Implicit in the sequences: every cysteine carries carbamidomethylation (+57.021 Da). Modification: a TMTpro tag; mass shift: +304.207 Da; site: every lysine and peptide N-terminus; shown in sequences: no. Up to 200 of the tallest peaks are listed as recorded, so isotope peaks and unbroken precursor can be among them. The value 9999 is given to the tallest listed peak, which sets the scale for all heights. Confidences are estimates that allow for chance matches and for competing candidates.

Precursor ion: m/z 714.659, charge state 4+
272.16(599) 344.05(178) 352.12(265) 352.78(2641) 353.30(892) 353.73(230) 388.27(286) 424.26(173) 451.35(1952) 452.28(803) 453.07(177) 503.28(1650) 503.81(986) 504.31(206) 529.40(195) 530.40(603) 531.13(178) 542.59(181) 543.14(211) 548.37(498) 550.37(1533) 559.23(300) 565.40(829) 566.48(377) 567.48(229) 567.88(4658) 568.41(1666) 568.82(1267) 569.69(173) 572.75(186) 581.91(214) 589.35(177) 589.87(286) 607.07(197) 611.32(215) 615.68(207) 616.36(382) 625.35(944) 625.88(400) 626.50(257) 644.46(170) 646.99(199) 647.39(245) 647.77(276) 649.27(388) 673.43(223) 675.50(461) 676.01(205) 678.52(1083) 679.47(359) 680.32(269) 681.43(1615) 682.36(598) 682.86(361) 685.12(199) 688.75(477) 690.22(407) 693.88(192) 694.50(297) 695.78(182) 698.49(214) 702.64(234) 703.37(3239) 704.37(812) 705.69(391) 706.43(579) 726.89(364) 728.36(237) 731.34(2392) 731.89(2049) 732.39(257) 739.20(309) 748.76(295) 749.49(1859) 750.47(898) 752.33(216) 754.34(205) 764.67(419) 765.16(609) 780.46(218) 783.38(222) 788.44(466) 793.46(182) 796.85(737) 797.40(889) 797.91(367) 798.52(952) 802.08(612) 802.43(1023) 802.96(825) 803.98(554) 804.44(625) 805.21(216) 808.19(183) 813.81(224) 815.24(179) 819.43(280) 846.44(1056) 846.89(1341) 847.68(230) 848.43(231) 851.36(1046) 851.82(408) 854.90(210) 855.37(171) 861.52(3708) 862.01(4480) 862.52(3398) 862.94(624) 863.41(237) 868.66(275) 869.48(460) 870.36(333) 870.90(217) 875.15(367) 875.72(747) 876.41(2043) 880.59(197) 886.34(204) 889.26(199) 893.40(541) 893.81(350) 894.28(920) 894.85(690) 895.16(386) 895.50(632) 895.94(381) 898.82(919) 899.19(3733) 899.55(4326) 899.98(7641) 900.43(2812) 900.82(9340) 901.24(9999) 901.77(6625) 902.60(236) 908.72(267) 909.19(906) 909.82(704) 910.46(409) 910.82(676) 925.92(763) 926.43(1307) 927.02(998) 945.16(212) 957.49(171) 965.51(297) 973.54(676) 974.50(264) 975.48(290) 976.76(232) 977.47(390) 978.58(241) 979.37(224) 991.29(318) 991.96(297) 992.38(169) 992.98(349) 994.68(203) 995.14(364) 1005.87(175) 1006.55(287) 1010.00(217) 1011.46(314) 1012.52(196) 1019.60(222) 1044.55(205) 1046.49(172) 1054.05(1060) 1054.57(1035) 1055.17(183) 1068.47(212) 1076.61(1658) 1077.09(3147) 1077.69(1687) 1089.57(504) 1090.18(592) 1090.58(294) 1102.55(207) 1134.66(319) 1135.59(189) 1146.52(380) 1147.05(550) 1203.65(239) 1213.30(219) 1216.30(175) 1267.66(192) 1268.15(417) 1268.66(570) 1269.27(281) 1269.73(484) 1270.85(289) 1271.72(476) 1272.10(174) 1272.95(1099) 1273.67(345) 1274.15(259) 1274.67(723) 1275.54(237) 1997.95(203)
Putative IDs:
1. FILAPAKQEDEWDKPR (very strong)
Molecular formula: C113[13C]21H210N26[15N]6O35
Monoisotopic mass: 2854.6163 Da
Share of listed intensity explained: 22%
Source protein: Prolyl 4-hydroxylase subunit alpha-1 (P4HA1, P13674)
Location: 321-336
Species: Homo sapiens
Observed mass: 2854.607 Da
Stretches of unproven order: F1-I2, A6-E9, P15-R16
Annotated peaks: y2 at 272.16; y3++ at 352.78; y5++ or y9+++ at 503.28; b2 at 565.40; b2 M+1 at 566.48; y6++ at 567.88; y7++ at 625.35; b3 at 678.52; b3 M+1 at 679.47; y12+++ at 703.37; b4-H2O or b8-NH3++ at 731.34; b4 at 749.49; b4 M+1 at 750.47; y4-NH3 or y15+++ at 802.43; y4 at 819.43; b5 at 846.44; b10++ at 861.52; b6-H2O at 899.55; b11++ at 926.43; y12++ at 1054.05; b13++ at 1076.61; y6 at 1134.66; y6 M+1 at 1135.59

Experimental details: Sample from Homo sapiens. Sample conditions: material: cultured cells; mixed conditions: mesothelioma patient-derived cell lines 7T, 8T, 13T and healthy primary control cells. Proteins were digested with trypsin. For these measurements the instrument was Orbitrap Fusion Lumos and fragmentation was done by CID. The fragment scans are low resolution (about ±0.5 m/z).